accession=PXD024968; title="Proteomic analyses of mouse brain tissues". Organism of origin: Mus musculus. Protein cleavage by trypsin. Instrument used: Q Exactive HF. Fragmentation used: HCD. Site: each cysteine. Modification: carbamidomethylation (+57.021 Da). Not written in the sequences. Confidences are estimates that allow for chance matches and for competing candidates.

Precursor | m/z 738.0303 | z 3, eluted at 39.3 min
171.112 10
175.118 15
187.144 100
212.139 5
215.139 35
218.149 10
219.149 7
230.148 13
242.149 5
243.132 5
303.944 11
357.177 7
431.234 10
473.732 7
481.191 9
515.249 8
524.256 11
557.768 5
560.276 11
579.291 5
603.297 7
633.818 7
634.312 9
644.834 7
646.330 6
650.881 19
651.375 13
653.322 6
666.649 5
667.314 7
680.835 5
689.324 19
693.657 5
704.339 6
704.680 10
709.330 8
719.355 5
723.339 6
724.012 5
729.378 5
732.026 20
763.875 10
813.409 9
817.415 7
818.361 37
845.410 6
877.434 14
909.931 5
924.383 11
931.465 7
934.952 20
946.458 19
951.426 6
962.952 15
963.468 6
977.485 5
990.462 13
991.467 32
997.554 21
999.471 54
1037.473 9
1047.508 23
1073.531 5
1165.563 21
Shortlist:
* TLEDQVSELKTKEEEQQR and a sodium ion in place of a proton (+21.982 Da), position not fixed by the fragments 90%
Protein: Myosin-1 (Myh1, Q5SX40)
Protein's organism: Mus musculus
Measured neutral mass: 2211.069 Da
Labelled peaks: 175.118 is y1; 431.234 is y3; 560.276 is y4; 689.324 is y5; 818.361 is y6; 946.458 is y7; 473.732 is y7++; 1047.508 is y8; 524.256 is y8++; 644.834 is y10++; 763.875 is y12++; 813.409 is y13++; 877.434 is y14++; 934.952 is y15++; 999.471 is y16++; 666.649 is y16+++; 704.339 is y17+++; 215.139 is b2; 924.383 is b8; 1037.473 is b9; 1165.563 is b10; 633.818 is b11++; 515.249 is y8-H2O++; 579.291 is y9-H2O++; 990.462 is y16-H2O++; 187.144 is a2; 732.026 is precursor-H2O+++; 212.139 is KT-H2O internal; 230.148 is KT internal; 243.132 is LE internal